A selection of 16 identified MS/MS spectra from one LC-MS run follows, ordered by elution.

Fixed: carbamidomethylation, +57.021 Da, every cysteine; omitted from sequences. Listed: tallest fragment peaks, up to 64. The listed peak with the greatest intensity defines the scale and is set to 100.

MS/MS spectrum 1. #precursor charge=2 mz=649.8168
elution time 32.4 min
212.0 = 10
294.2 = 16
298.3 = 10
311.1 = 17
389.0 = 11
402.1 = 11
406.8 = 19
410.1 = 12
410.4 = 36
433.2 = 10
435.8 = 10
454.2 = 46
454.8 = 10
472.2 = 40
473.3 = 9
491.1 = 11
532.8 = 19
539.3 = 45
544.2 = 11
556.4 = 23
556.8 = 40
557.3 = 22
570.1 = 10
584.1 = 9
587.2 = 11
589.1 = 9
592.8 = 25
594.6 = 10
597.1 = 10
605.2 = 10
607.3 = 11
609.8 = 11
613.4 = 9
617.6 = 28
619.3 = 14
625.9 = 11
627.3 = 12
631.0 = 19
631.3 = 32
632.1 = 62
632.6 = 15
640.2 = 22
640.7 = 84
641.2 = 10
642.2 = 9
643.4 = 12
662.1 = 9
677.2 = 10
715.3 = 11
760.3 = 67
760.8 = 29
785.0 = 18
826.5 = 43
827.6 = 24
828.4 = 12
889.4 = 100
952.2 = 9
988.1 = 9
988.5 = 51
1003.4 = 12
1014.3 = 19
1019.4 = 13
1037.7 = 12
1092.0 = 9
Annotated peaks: 889.4 y8, 640.7 p-H2O^2+, 760.3 y7, 988.5 y9, 539.3 b5, 410.4 b4, 592.8 y11^2+, 311.1 b3, 294.2 b3-NH3, 619.3 b6-NH3, 212.0 b2
Peptide matches: {"NPVVEPNATDSR": "99%"}
Modifications: none
Order not fixed by the main ion series: P6-R12

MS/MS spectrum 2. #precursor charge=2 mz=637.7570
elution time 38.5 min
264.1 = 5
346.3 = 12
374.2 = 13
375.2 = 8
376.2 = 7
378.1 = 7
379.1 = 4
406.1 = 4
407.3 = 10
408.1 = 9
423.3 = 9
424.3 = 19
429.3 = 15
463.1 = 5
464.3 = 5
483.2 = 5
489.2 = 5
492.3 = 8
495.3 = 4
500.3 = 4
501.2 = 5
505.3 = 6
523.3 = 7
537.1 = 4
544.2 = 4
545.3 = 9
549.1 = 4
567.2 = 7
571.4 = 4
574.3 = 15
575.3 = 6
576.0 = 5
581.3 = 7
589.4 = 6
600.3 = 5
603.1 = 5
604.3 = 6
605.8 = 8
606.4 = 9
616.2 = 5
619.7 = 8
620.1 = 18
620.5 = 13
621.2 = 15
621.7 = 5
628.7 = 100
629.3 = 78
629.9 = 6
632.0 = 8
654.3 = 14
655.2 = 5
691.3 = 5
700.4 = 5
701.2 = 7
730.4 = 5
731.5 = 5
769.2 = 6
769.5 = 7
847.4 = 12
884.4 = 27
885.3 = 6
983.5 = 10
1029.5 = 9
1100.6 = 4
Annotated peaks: 628.7 p-H2O^2+, 884.4 y7, 654.3 y5, 374.2 b3-NH3, 983.5 y8, 407.3 y3, 492.3 y8^2+, 567.2 y4, 604.3 b5-NH3, 885.3 y7 isotope, 489.2 b4-NH3, 264.1 a2, 691.3 b6-NH3, 655.2 y5 isotope, 1100.6 b9
Peptide matches: {"QYVDDSCTMR": "99%"}
Modifications: only the fixed ones
Order not fixed by the main ion series: Q1-Y2, T8-M9

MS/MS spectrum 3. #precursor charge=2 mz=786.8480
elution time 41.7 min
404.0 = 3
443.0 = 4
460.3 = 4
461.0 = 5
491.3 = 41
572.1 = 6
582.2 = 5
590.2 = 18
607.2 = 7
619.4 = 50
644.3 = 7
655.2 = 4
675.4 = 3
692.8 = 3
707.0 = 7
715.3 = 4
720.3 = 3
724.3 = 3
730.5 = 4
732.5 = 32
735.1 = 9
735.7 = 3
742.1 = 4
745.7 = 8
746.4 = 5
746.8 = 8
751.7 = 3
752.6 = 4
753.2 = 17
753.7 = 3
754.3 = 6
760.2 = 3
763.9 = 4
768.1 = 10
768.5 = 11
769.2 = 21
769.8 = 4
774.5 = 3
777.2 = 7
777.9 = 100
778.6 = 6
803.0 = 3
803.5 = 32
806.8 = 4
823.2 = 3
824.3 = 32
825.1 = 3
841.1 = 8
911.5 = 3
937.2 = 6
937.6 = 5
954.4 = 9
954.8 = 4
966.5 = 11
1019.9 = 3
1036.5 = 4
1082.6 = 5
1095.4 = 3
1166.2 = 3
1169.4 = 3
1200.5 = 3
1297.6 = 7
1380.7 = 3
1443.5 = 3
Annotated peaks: 777.9 p-H2O^2+, 619.4 y5, 491.3 y4, 824.3 b7-NH3, 803.5 y7, 732.5 y6, 590.2 b5-NH3, 753.2 b6-NH3, 966.5 y8, 954.4 b8, 607.2 b5, 460.3 b4-H2O, 715.3 y6-NH3, 825.1 b7-NH3 isotope, 1380.7 b12-H2O, 1169.4 b10
Peptide matches: {"QM(+15.99)SDEYALQSQTR": "99%"}
Modifications: oxidation on M2
Order not fixed by the main ion series: Q1-E5, Q11-R13

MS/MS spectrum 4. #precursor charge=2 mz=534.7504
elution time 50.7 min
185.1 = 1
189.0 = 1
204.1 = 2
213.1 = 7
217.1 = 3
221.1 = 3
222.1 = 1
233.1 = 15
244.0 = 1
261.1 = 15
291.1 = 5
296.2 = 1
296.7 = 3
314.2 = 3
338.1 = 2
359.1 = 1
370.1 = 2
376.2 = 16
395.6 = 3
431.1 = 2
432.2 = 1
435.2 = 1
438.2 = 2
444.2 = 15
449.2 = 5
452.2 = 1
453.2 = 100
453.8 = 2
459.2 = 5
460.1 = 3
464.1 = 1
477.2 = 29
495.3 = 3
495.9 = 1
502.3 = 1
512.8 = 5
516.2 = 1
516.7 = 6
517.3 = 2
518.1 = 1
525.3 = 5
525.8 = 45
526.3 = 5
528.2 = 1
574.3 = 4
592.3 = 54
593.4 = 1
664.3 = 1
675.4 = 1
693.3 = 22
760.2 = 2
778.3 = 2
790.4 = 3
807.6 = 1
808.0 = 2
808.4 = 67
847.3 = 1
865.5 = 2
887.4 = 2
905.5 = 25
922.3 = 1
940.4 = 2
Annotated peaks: 453.2 y9^2+, 808.4 y8, 592.3 y6, 525.8 p-H2O^2+, 477.2 b4, 905.5 y9, 693.3 y7, 376.2 b3, 233.1 a2, 444.2 y9-H2O^2+, 261.1 b2, 459.2 b4-H2O, 291.1 y3, 449.2 a4, 790.4 y8-H2O, 296.7 y6^2+, 495.3 y5, 865.5 b8, 778.3 b7, 593.4 y6 isotope
Peptide matches: {"YPDTPGFSGK": "99%"}
Modifications: none
Order not fixed by the main ion series: G6-F7, G9-K10

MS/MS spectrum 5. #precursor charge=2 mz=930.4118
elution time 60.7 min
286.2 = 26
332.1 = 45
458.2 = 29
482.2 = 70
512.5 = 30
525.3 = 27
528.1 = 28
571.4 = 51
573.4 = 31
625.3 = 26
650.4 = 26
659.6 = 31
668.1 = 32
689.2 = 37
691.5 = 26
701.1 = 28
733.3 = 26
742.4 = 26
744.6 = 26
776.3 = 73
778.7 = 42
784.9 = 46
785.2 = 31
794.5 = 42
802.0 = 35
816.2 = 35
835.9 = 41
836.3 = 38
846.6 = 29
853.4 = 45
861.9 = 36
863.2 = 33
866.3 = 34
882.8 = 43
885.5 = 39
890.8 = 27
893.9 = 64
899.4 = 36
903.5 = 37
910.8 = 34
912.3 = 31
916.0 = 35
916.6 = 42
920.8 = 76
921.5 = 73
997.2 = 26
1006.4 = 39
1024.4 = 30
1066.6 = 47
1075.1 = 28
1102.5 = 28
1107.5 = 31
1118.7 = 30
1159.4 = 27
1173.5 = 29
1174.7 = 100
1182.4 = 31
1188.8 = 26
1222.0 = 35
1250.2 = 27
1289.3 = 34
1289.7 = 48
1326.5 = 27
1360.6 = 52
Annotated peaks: 1174.7 y12, 921.5 p-H2O^2+, 776.3 y8, 482.2 b5-H2O, 1360.6 y14, 571.4 b6, 1289.7 y13, 332.1 y4, 1006.4 y10, 689.2 y7
Peptide matches: {"(+42.01)-ADASIADPATESNDQGGAK": "90%"}
Modifications: acetylation on the N-terminus
Order not fixed by the main ion series: A1-I5, P8-A9, T10-E11, N13-Q15, G16-K19

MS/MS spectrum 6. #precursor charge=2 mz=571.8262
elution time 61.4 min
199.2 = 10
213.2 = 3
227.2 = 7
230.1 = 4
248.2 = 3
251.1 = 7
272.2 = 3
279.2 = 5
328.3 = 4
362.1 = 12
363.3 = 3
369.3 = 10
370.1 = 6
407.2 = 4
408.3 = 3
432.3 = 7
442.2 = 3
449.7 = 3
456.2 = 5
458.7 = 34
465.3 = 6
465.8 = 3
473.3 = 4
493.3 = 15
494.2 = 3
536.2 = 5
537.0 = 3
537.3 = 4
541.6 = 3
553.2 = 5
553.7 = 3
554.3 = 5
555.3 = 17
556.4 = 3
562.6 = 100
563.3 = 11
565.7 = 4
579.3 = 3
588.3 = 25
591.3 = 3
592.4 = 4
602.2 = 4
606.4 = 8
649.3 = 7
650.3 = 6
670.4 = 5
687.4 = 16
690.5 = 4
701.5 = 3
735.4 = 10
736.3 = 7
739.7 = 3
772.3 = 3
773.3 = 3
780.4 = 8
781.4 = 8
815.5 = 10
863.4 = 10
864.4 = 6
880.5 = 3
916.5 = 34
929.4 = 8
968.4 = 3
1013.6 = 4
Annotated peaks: 562.6 p-H2O^2+, 458.7 y8^2+, 916.5 y8, 588.3 y5, 555.3 b5, 687.4 y6, 815.5 y7, 199.2 a2, 227.2 b2, 328.3 b3, 473.3 y4, 556.4 b5 isotope
Peptide matches: {"ILTQVDANLR": "99%"}
Modifications: none
Order not fixed by the main ion series: A7-R10

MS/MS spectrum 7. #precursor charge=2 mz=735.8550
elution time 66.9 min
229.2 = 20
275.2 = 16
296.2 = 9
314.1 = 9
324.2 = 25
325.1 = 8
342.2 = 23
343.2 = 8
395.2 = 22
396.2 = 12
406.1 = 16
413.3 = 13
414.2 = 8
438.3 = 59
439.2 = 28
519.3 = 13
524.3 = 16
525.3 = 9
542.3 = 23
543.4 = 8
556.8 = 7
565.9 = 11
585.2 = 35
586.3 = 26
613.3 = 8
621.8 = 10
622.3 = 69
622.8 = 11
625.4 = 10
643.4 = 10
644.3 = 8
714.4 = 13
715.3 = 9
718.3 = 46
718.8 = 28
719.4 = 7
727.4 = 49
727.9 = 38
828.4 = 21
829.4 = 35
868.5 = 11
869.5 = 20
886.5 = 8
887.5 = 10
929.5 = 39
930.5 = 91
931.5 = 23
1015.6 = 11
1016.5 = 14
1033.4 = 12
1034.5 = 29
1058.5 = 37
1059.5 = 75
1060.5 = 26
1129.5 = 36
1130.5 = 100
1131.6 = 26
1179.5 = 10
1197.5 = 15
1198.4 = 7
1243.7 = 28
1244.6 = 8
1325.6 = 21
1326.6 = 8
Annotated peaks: 438.3 y3, 929.5 y7, 1058.5 y8, 1129.5 y9, 585.2 y4, 324.2 b3-H2O, 342.2 b3, 542.3 b5, 395.2 b4-H2O, 828.4 y6, 229.2 b2, 869.5 b8-NH3, 524.3 b5-H2O, 275.2 y2, 1016.5 b9-NH3, 714.4 y5, 413.3 b4, 1033.4 b9, 868.5 b8-H2O, 1179.5 b10-NH3, 643.4 b6, 621.8 y10^2+, 625.4 b6-H2O, 314.1 a3, 543.4 b5 isotope, 886.5 b8
Peptide matches: {"EVIAETNEFYQK": "99%"}
Modifications: none
Order not fixed by the main ion series: E1-V2, Q11-K12

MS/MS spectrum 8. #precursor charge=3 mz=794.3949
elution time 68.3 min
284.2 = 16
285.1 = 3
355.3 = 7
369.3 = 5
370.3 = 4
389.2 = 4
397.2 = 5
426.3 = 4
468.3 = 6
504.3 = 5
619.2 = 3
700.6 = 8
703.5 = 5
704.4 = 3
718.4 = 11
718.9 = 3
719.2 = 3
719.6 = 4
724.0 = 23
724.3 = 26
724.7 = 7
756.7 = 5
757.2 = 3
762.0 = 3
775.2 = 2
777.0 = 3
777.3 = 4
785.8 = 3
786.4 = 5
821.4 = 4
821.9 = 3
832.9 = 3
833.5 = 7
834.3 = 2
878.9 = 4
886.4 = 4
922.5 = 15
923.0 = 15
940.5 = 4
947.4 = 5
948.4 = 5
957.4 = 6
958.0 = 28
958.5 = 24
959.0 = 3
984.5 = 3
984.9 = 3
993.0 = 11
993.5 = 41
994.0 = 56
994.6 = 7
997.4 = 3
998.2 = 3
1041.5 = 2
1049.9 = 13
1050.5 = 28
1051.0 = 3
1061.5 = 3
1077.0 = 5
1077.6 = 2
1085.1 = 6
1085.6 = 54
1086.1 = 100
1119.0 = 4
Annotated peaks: 993.5 y18^2+, 724.0 y20^3+, 284.2 b3, 1049.9 y19^2+, 718.4 y6, 833.5 y7, 1085.1 y20^2+, 957.4 y17^2+, 468.3 b5, 397.2 b4, 947.4 y8, 389.2 y3, 619.2 y5, 834.3 y7 isotope
Peptide matches: {"VIAIAASDEHADKINDVDDIEK": "90%"}
Modifications: none
Order not fixed by the main ion series: V1-I2, A6-I14, I20-K22

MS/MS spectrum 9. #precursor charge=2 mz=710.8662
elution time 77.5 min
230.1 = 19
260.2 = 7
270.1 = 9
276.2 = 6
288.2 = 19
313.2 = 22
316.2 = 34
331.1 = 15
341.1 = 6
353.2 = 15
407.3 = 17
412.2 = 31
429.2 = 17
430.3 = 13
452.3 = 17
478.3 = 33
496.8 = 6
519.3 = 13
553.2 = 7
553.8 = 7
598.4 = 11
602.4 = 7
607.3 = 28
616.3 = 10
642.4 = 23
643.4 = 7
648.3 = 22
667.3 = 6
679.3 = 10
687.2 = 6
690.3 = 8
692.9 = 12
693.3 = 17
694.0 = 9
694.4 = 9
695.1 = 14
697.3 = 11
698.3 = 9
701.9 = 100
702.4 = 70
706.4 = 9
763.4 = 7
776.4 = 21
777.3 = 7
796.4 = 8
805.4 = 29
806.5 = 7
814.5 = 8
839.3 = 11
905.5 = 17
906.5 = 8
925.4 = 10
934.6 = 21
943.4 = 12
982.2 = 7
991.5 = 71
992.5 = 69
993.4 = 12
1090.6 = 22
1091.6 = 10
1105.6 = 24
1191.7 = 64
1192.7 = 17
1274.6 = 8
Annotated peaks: 701.9 p-H2O^2+, 991.5 y9, 1191.7 y11, 478.3 y4, 412.2 b4-H2O, 805.4 y7, 607.3 y5, 1090.6 y10, 313.2 b3-H2O, 934.6 y8, 230.1 b2, 407.3 y3, 1192.7 y11 isotope, 331.1 b3, 430.3 b4, 943.4 b9, 697.3 b7-H2O, 616.3 b6, 1091.6 y10 isotope, 925.4 b9-H2O, 706.4 y6, 814.5 b8, 1274.6 b12, 796.4 b8-H2O, 806.5 y7 isotope, 260.2 y2
Peptide matches: {"TQTVGEVVEAM(+15.99)IK": "99%"}
Modifications: oxidation on M11
Order not fixed by the main ion series: T1-Q2

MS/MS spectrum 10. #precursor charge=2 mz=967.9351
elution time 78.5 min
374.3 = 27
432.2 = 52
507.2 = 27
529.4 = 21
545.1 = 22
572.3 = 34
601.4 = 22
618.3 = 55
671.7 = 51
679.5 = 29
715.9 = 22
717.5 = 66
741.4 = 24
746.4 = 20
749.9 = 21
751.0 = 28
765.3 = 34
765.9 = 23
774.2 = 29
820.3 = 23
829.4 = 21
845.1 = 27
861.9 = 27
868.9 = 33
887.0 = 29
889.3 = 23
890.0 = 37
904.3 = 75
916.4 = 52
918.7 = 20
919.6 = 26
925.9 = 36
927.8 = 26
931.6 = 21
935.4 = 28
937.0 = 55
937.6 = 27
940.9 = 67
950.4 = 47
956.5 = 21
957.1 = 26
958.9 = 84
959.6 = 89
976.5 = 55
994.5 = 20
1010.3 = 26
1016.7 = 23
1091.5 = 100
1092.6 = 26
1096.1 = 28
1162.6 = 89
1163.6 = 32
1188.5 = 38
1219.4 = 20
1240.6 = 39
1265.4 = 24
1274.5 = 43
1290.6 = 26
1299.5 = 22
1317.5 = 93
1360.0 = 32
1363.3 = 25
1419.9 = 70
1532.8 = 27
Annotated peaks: 1091.5 y10, 1317.5 b13, 1162.6 y11, 958.9 p-H2O^2+, 1419.9 y13, 717.5 y6, 618.3 y5, 976.5 y9, 432.2 y4, 1163.6 y11 isotope, 1092.6 y10 isotope, 1290.6 y12, 889.3 y8, 1299.5 b13-H2O, 601.4 y5-NH3
Peptide matches: {"LADSEEQADSGDVWSVAR": "99%"}
Modifications: none
Order not fixed by the main ion series: L1-E5, G11-D12, S15-R18

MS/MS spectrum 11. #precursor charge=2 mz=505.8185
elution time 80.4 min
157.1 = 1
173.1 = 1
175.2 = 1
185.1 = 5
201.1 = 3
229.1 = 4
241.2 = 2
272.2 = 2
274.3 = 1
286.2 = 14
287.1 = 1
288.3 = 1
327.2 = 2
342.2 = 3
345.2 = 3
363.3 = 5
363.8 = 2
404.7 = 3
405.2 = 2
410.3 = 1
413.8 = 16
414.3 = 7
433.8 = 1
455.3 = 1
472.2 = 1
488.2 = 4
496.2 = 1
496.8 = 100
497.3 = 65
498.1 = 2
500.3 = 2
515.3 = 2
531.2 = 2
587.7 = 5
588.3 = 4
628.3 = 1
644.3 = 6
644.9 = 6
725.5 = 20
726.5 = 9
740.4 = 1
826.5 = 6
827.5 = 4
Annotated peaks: 496.8 p-H2O^2+, 725.5 y7, 413.8 y8^2+, 286.2 b3, 726.5 y7 isotope, 826.5 y8, 185.1 b2, 363.3 y7^2+, 827.5 y8 isotope, 345.2 y3, 515.3 y5
Peptide matches: {"LATPLGLAVR": "99%"}
Modifications: none
Order not fixed by the main ion series: L1-A2, P4-L5, G6-L7, A8-R10

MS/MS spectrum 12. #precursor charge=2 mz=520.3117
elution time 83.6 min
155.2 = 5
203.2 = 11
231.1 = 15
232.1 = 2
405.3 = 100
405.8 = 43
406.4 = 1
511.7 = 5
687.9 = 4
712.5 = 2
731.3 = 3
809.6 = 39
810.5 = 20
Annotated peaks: 405.3 y7^2+, 809.6 y7, 810.5 y7 isotope, 231.1 b2, 203.2 a2, 712.5 y6
Peptide matches: {"VMPPIEIIK": "90%"}
Modifications: none
Order not fixed by the main ion series: V1-M2, P4-K9

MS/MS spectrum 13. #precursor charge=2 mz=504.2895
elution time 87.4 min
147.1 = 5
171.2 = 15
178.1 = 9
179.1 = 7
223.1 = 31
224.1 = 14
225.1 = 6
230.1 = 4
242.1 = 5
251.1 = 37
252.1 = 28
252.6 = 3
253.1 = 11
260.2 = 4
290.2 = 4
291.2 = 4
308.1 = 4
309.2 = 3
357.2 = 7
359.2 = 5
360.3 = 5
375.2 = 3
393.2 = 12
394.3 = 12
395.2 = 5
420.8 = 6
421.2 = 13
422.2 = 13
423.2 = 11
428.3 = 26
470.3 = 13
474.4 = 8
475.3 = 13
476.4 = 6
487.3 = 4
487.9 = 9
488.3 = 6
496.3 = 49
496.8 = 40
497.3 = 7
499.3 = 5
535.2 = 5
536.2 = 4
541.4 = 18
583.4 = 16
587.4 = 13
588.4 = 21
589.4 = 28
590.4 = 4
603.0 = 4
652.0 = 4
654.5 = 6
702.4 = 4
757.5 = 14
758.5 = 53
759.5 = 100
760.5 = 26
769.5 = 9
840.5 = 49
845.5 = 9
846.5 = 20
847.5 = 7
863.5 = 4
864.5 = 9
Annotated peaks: 251.1 b2, 223.1 a2, 757.5 y7, 421.2 b4, 587.4 y5, 474.4 y4, 147.1 y1, 359.2 y3, 260.2 y2, 290.2 b3-H2O, 308.1 b3
Peptide matches: {"YSGLIDVLK": "90%"}
Modifications: none
Order not fixed by the main ion series: Y1-S2

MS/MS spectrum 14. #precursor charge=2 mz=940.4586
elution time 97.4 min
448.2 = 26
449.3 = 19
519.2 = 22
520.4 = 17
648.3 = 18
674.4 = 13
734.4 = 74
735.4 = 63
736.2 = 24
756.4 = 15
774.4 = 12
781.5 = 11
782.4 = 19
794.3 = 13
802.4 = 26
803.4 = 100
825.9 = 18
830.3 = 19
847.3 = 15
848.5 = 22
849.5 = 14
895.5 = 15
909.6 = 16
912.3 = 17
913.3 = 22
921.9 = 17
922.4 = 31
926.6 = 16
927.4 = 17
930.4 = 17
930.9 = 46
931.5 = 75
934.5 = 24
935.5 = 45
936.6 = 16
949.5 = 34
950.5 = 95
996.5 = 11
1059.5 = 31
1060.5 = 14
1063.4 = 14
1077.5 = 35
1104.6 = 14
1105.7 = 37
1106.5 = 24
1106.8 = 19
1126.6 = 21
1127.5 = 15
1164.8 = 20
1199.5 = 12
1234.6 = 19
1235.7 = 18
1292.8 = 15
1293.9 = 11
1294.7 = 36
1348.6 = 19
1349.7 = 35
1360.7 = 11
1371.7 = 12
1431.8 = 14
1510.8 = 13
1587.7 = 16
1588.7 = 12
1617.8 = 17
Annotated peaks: 803.4 y7, 950.5 y8, 931.5 p-H2O^2+, 1077.5 b9, 1059.5 b9-H2O, 1348.6 b12, 930.4 b8, 1292.8 y11, 1060.5 b9-H2O isotope, 1063.4 y9, 1510.8 y13, 1293.9 y11 isotope
Peptide matches: {"QLQSMQTLFPSSELDR": "90%"}
Modifications: none
Order not fixed by the main ion series: Q1-Q3, S4-M5, Q6-T7, P10-S12, E13-R16

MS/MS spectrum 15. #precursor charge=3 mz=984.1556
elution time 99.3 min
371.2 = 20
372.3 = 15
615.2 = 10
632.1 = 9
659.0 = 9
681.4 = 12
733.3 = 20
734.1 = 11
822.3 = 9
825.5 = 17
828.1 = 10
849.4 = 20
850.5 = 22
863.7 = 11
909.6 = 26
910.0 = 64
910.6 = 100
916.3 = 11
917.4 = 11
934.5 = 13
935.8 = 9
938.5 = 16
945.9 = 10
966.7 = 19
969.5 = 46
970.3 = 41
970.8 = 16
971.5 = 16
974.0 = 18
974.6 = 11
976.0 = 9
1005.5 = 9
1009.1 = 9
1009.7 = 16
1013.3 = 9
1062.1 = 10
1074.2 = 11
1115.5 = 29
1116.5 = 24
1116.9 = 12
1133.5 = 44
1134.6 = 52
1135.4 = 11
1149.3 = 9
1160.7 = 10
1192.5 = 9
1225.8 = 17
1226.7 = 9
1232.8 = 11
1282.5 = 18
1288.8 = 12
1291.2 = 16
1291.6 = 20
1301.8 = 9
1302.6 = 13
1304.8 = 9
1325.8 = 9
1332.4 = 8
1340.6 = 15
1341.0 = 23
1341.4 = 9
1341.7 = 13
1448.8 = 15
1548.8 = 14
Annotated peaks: 969.5 y8, 1133.5 b12, 1115.5 b12-H2O, 909.6 y18^2+, 1116.5 b12-H2O isotope, 371.2 y3, 974.0 y20^2+, 825.5 y16^2+, 1225.8 y11, 1340.6 b28^2+ or b15-H2O, 934.5 b9, 863.7 b19^2+, 615.2 b6-H2O, 1301.8 b14, 1009.1 y21^2+, 1226.7 y11 isotope, 1005.5 b10
Peptide matches: {"FVDATVTAEAGAPAGPGNVAGQPDTWVVPR": "90%"}
Modifications: none
Order not fixed by the main ion series: F1-E9, G11-A12, P13-A14, G15-V19, A20-Q22, P23-V27, V28-R30

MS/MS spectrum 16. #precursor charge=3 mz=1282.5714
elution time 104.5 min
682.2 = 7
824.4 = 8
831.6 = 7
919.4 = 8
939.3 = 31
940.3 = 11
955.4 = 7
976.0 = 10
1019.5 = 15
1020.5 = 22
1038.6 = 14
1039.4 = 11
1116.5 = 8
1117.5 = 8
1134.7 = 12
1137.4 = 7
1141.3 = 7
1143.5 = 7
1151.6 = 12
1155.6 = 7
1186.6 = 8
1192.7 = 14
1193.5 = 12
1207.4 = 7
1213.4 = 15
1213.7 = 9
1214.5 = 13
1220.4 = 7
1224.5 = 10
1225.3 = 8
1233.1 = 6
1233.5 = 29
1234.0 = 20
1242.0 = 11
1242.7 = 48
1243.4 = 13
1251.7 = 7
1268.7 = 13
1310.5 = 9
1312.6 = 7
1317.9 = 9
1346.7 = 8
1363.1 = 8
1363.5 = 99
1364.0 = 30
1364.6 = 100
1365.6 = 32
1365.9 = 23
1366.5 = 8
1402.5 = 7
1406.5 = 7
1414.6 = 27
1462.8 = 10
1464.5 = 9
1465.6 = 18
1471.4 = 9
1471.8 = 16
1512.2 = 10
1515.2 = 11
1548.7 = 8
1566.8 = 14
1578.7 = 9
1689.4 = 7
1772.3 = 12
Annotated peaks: 1363.5 y12, 939.3 y8, 1414.6 y27^2+, 1365.9 y26^2+, 1020.5 y9-H2O, 1019.5 b10, 1038.6 y9, 1192.7 b24^2+, 1268.7 y24^2+, 1151.6 y10, 1242.0 b25^2+, 1039.4 y9 isotope, 940.3 y8 isotope, 1462.8 y13, 1512.2 b30^2+, 1310.5 b13, 1213.7 b12, 1471.4 y29^2+, 1578.7 y31^2+, 1116.5 b11, 1346.7 y12-NH3, 824.4 y7, 955.4 b20^2+, 831.6 b18-H2O^2+, 1141.3 y21^2+, 1220.4 y23^2+, 1233.1 b25-H2O^2+
Peptide matches: {"KLAETFQSGGPPPPGTGGDDDDEDVPDLVDNFEEASK": "90%"}
Modifications: none
Order not fixed by the main ion series: K1-F6, Q7-S8, G15-T16, G17-D20, D21-D24, P26-D27, N31-K37

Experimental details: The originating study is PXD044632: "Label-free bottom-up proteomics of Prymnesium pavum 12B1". The sample originates from Prymnesium parvum. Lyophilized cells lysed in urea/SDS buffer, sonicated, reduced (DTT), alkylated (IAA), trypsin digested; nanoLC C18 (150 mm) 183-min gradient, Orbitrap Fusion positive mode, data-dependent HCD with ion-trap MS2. Recorded for this sample: strain: 12B1; material: lyophilized cell pellet; extract: tryptic peptides (urea/SDS lysate). Protease for the digest: trypsin. Run on Orbitrap Fusion, fragmented with CID. Low-resolution MS/MS; allow 0.5 m/z on fragment masses.